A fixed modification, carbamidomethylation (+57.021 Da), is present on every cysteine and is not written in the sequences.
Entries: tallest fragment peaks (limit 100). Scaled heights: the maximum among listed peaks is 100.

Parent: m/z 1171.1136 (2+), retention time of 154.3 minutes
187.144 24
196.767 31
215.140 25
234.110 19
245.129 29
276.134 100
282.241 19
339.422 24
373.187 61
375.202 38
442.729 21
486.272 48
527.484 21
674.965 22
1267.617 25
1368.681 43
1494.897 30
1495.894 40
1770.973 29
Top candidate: FQVPFQLLTSLMDIDTLMTK
Estimated probability: 0.60
Peak assignments: [(276.134, "b(2)"), (373.187, "internal-PFQ"), (486.272, "internal-PFQL"), (1368.681, "y(12)"), (375.202, "b(3)"), (1267.617, "y(11)")]

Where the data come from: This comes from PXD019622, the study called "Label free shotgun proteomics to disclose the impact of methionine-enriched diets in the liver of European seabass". The material is from Dicentrarchus labrax. Recorded for this sample: material: liver; time: 85 days of feeding. Enzyme used for proteolysis: trypsin. MS used: Q Exactive.